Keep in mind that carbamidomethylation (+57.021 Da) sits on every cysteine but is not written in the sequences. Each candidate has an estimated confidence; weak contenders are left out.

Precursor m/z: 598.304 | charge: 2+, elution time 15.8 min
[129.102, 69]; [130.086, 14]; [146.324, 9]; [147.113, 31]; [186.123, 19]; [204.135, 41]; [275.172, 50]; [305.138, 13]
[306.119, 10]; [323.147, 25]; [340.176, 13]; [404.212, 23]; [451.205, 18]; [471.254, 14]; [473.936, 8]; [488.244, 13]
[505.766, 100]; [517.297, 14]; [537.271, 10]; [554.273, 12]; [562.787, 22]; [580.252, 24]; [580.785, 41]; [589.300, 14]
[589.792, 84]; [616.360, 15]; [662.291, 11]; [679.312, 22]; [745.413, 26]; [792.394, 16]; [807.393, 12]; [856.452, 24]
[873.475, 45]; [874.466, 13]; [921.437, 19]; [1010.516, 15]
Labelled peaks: 147.11 [y1], 204.14 [y2], 275.17 [y3], 404.21 [y4], 517.30 [y5], 616.36 [y6], 745.41 [y7], 873.48 [y8], 1010.52 [y9], 505.77 [y9(2+)], 562.79 [y10(2+)], 323.15 [b3], 451.21 [b4], 580.25 [b5], 679.31 [b6], 792.39 [b7], 921.44 [b8], 129.10 [y1-H2O], 130.09 [y1-NH3], 186.12 [y2-H2O], 856.45 [y8-NH3], 554.27 [y10-NH3(2+)], 305.14 [b3-H2O], 306.12 [b3-NH3], 662.29 [b6-NH3], 589.30 [p-H2O(2+)], 589.79 [p-NH3(2+)]
Call: ANHQEVLEAGK
Reliability: 99%
Calculated mass: 1194.5993 Da
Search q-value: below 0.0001
Observed mass: 1194.593 Da
Stretches of unproven order: none

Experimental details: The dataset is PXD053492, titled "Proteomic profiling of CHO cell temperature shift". In terms of species, the sample is from Cricetulus griseus. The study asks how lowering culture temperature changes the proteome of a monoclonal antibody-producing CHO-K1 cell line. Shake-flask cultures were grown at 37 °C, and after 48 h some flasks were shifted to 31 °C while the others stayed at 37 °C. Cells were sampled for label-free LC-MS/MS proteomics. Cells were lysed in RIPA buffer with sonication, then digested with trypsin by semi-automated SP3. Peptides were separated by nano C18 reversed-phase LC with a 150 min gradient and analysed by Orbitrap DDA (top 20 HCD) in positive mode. Conditions of this sample: strain: CHO-K1 (monoclonal antibody producing); material: cells; medium: SFM-II; treatment: temperature shift to 31 °C. Cleavage enzyme: trypsin. Run on Orbitrap Eclipse, fragmented with HCD.